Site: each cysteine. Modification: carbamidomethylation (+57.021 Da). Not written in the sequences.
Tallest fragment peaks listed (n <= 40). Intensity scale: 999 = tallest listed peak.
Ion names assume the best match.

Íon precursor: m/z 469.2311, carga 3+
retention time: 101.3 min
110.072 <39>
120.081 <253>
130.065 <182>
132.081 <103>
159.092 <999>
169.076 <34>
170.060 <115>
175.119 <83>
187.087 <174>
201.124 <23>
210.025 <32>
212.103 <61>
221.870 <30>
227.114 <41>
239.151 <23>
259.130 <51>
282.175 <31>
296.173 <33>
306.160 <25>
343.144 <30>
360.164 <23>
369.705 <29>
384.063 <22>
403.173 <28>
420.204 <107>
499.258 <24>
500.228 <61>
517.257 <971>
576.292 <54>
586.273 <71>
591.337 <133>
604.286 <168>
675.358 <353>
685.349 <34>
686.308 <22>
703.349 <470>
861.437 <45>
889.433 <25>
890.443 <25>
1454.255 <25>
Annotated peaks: y1 at 175.119, y2 at 306.160, y3 at 420.204, b4 at 517.257, b4^2 at 259.130, b5 at 604.286, b6 at 703.349, b7 at 889.433, y3-17 at 403.173, y5-17 at 686.308, b2-17 at 227.114, b4-17 at 500.228, b5-18 at 586.273, b6-18 at 685.349, a5 at 576.292, a6 at 675.358, a7 at 861.437, int(PN) at 212.103, int(PNM) at 343.144, imm W at 159.092, b7 isotope at 890.443
Best match: SRWSSVWPNMR
Probability correct: 99%
PTMs: none; Theoretical neutral mass: 1404.6721 Da; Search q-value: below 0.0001; Protein: Treble clef zinc finger domain-containing protein (LtaPh_1803400, A0A640KEX0); Species: Leishmania tarentolae; Neutral mass: 1404.671 Da

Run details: Species in the dataset: Leishmania tarentolae and Trypanosoma cruzi cruzi. Cleavage enzyme: trypsin. Data acquired on Q Exactive.